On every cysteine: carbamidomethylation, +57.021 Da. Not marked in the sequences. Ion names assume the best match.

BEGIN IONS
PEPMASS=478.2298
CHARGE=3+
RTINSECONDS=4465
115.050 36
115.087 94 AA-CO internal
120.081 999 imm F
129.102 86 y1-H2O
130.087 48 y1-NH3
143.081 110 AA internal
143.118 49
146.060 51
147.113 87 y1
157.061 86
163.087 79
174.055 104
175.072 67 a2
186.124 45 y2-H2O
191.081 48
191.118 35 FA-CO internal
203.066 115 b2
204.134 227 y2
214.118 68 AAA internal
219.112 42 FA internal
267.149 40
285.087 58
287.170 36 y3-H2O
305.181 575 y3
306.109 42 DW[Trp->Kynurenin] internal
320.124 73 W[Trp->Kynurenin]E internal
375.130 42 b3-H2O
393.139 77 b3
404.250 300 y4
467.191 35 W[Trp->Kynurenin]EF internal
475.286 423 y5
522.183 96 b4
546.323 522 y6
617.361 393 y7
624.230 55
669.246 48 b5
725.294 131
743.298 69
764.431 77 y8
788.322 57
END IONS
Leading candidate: SDW[Trp->Kynurenin]EFFAAAVTGK
Posterior probability: 0.90
Modifications: oxidation to kynurenine on W3
Formula: C66H93N15O21
Calculated mass: 1431.6670 Da
Cleavages seen: 11 of 12
Protein match: Glutaminase A (SMACR_02525, A0A8S8ZQD4)
Protein's organism: Sordaria macrospora

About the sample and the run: Biological source: Sordaria macrospora. Protease used: trypsin.